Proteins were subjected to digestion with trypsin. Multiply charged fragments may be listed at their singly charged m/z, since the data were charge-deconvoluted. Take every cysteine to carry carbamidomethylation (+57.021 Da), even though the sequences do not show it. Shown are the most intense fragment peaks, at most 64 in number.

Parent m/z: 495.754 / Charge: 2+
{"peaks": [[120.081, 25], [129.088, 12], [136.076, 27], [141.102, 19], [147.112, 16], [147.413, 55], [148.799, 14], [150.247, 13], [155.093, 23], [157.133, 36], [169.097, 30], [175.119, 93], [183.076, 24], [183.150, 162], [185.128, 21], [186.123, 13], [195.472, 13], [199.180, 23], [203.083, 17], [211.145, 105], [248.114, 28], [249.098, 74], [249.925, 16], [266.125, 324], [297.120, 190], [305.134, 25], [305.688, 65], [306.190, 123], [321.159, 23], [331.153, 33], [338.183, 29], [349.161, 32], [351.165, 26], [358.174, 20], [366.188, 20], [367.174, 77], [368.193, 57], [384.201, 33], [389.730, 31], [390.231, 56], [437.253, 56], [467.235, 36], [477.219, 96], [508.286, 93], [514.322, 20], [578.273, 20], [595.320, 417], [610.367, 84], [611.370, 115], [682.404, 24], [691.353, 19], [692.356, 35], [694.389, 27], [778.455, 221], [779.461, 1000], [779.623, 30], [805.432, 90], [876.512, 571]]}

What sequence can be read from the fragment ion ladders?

Precursor (2+) at m/z 495.754: neutral mass 989.493 Da.

y series | from C-terminus | start H2O + H+ (19.018):
y1 175.119: +156.101 = R
y2 338.183: +163.064 = Y
y3 437.253: +99.070 = V
y4 508.286: +71.033 = A
y5 595.320: +87.034 = S
y6 694.389: +99.069 = V
From the last y ion to the whole peptide (MH+): 296.11 = unidentified residues

b series, read from the N-terminus, starting from a proton (1.007):
b 183.076: +182.069 = unidentified residues
b 297.120: +114.044 = N

Putting the steps together: <182.069>NVSAVYR. This is not a full sequence.

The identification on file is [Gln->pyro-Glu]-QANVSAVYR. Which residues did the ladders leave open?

[Gln->pyro-Glu]-QA weighs 182.069, for the gap of 182.069.
Total: 989.493 Da calculated, 989.493 Da from the precursor.

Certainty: 0.99
Ion assignments: 595.32 is y5+, 297.12 is b3+, 508.29 is y4+, 175.12 is y1+, 437.25 is y3+, 338.18 is y2+, 136.08 is imm(Y), 694.39 is y6+, 183.08 is b2+, 321.16 is y2-NH3+